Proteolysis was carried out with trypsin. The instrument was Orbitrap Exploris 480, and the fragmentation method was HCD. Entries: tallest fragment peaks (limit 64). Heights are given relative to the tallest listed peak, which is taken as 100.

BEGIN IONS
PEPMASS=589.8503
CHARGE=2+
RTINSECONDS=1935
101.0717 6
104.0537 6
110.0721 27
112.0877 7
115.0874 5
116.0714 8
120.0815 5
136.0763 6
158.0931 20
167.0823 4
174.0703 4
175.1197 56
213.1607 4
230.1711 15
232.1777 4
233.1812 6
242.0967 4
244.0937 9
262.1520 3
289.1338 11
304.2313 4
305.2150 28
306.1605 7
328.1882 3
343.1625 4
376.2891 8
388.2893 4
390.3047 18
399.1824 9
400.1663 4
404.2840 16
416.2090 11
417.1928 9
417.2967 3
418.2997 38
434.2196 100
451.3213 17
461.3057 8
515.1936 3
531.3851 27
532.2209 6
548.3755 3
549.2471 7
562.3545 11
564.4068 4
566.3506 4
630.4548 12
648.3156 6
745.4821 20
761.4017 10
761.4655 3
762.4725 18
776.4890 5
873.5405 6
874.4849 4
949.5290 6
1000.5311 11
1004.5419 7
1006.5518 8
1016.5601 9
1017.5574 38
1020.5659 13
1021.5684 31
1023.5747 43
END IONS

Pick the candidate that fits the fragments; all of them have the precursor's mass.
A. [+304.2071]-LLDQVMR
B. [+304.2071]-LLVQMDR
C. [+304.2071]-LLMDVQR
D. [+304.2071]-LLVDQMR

Option D: [+304.2071]-LLVDQMR. A count of matched b and y ions gives 7 for A, 7 for B, 5 for C and 11 for D.

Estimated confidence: 0.99
Identified fragments:
mz,ion
175.12,y1
306.16,y2
434.22,y3
549.25,y4
648.32,y5
761.40,y6
418.30,b1
531.39,b2
630.45,b3
745.48,b4
873.54,b5
158.09,y1-NH3
289.13,y2-NH3
416.21,y3-H2O
417.19,y3-NH3
532.22,y4-NH3
390.30,a1
213.16,int LV
244.09,int DQ
328.19,int LVD
343.16,int VDQ
101.07,imm(Q)
104.05,imm(M)
112.09,imm(R-NH3)
305.22,cleaved tag